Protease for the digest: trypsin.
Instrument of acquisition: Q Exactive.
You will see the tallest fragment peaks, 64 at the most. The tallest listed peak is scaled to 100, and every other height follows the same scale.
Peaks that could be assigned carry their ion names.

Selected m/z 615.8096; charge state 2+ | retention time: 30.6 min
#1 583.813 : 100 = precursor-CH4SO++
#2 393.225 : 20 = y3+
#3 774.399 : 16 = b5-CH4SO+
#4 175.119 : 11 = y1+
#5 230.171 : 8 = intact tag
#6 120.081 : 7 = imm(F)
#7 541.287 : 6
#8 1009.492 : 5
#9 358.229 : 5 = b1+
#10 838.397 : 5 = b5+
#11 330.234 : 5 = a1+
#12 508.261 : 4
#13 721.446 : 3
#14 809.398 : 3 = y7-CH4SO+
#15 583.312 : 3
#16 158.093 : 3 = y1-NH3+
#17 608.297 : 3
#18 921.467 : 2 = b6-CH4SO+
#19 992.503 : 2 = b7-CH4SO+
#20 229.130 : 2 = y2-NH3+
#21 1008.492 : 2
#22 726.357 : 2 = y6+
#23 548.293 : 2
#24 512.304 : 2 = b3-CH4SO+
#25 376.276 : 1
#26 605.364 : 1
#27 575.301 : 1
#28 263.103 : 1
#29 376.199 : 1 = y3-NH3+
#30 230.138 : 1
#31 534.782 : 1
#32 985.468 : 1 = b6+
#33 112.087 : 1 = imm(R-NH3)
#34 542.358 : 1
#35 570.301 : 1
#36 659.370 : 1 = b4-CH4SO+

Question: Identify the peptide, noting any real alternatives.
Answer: (tmt)-QM(ox)AFDFAR
Estimated confidence: secure
Could also be: nothing close

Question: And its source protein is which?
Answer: Clathrin coat assembly protein AP180 (Snap91, Q61548), residues 140 to 147.

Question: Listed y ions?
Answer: y1, y3 and y6.